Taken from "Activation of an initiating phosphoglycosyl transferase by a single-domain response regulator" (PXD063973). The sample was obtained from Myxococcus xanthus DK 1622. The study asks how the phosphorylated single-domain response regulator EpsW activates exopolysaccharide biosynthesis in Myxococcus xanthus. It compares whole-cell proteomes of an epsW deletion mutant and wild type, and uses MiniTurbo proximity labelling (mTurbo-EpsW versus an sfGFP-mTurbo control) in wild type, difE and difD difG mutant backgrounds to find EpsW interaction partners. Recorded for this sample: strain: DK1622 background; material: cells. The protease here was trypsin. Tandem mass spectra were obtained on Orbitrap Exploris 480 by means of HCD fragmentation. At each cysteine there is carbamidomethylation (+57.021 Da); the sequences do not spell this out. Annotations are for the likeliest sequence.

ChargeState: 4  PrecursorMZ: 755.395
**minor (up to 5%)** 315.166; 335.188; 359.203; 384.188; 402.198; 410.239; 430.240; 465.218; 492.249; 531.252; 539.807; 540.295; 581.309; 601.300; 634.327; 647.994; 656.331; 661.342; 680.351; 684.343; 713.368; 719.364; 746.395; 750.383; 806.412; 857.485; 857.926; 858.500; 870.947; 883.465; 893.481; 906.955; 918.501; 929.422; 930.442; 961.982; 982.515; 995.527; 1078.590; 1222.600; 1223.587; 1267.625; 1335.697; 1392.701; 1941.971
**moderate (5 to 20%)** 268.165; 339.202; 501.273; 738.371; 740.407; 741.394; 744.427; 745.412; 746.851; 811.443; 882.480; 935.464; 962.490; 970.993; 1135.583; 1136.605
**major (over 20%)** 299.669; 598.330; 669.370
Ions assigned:
- 359.203: y3 +PSR
- 430.240: y4 +A
- 501.273: y5 +A
- 598.330: y6 +P
- 299.669: y6++
- 669.370: y7 +A
- 335.188: y7++
- 740.407: y8 +A
- 811.443: y9 +A
- 882.480: y10 +A
- 1078.590: y12 +PV
- 539.807: y12++
- 315.166: b4
- 402.198: b5 +S
- 719.364: b8 +FGI
- 806.412: b9 +S
- 870.947: b18++
- 935.464: b19++ +E
- 970.993: b20++ +A
- 581.309: y6-NH3
- 384.188: b5-H2O
- 531.252: b6-H2O
- 684.343: b15-H2O++
- 961.982: b20-H2O++
- 962.490: b20-NH3++
- 268.165: int APV
- 339.202: int APVA
- 410.239: int PVAAA
Candidate: GAVSSFGISGTNAHVILEEAPVAAAAPAAPSR 90%
Modified residues: none | Formula: C132H212N38O43 | Calculated mass: 3017.5570 Da | Bond coverage: 15 of 31 | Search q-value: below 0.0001 | Measured neutral mass: 3017.551 Da